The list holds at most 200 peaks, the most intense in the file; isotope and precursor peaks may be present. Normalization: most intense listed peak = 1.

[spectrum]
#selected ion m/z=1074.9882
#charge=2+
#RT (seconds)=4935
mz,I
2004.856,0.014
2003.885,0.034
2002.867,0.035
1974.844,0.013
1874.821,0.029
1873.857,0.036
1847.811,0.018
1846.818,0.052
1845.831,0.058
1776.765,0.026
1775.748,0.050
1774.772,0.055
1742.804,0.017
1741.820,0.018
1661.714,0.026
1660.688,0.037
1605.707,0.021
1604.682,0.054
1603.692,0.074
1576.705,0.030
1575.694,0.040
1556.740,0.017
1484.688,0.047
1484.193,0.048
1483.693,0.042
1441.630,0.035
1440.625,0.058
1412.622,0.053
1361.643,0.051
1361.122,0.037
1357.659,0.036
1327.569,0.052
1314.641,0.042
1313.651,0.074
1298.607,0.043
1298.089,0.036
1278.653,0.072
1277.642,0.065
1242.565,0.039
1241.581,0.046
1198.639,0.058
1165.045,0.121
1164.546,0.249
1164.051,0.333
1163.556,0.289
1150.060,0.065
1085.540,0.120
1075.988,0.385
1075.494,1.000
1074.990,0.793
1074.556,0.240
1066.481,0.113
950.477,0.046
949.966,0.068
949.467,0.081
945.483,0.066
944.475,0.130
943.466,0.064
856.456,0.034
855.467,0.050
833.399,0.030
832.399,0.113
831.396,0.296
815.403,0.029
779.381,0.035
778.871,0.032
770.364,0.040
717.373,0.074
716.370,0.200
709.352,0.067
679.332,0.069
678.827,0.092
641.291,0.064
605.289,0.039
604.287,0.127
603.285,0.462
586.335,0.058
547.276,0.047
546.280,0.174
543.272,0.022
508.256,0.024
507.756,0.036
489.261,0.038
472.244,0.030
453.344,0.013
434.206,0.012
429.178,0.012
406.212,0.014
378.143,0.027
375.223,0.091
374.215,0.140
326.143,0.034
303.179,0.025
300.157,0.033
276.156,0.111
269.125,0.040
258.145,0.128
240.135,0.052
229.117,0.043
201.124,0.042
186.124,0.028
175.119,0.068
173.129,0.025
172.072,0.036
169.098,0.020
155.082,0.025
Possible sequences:
1) M(+15.99)NCD(-18.01)RVFNVFCLYGNVEK (prob. 0.35)
2) something unlisted (prob. 0.65)
Precursor neutral mass: 2147.962 Da
Annotation:
y2-H2O: 258.145
y2: 276.156
y3: 375.223
int YGNV: 434.206
y4-NH3: 472.244
y4: 489.261
int FNVF: 508.256
y5: 546.280
y6: 709.352
prec-NH3++: 1066.481
prec++: 1074.990
prec++ 13C: 1075.494
prec++ 13C2: 1075.988
a12: 1412.622
b12: 1440.625
b12 13C: 1441.630
a13: 1575.694
a13 13C: 1576.705
b13: 1603.692
b13 13C: 1604.682
b14: 1660.688
b15: 1774.772
b17: 2002.867
b17 13C: 2003.885

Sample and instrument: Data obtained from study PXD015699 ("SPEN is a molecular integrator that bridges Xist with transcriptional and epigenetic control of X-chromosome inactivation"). The sample originates from Mus musculus. Sample details: material: nuclear extract; extract: GFP-trap immunoprecipitate. The sample was digested using trypsin. The mass spectrometer used was Q Exactive HF-X, with HCD as the fragmentation method.